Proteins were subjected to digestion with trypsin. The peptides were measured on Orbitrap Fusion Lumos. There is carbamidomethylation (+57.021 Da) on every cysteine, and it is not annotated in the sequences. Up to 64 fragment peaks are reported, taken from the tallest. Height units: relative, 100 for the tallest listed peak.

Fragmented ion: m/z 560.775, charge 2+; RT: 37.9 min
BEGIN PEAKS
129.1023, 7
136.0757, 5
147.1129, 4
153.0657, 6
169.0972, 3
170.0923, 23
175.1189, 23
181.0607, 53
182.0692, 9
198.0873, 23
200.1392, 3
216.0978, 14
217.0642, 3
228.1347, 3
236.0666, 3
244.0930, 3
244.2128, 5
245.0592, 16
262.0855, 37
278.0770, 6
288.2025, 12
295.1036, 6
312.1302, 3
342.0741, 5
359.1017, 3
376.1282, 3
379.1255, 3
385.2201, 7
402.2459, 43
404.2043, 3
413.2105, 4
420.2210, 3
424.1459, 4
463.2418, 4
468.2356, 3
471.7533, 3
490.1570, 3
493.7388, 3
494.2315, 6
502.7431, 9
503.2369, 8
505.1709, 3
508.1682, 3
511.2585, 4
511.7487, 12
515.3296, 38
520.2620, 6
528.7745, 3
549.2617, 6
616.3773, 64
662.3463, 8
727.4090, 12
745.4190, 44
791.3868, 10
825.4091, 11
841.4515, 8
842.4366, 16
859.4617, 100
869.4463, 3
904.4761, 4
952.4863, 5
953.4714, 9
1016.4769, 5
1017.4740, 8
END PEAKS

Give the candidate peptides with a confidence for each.
NM[Oxidation]NETINLR
Certainty: secure
Alternatives: none

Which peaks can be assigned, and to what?
175.1189 y(1) +R | 288.2025 y(2) +L | 402.2459 y(3) +N | 515.3296 y(4) +I | 616.3773 y(5) +T | 745.4190 y(6) +E | 859.4617 y(7) +N | 262.0855 b(2) +NM[Oxidation] | 376.1282 b(3) +N | 505.1709 b(4) +E | 385.2201 y(3)-NH3 | 727.4090 y(6)-H2O | 841.4515 y(7)-H2O | 842.4366 y(7)-NH3 | 198.0873 b(2)-CH4SO | 245.0592 b(2)-NH3 | 312.1302 b(3)-CH4SO | 359.1017 b(3)-NH3 | 528.7745 p-CH4SO++ | 200.1392 int(IN-CO) | 228.1347 int(IN) | 244.0930 int(NE)
Probable second peptide in the scan: TNIEIETGSR [z=2] - 216.0978 b(2) | 420.2210 y(4) | 549.2617 y(5) | 662.3463 y(6) | 791.3868 y(7) | 904.4761 y(8)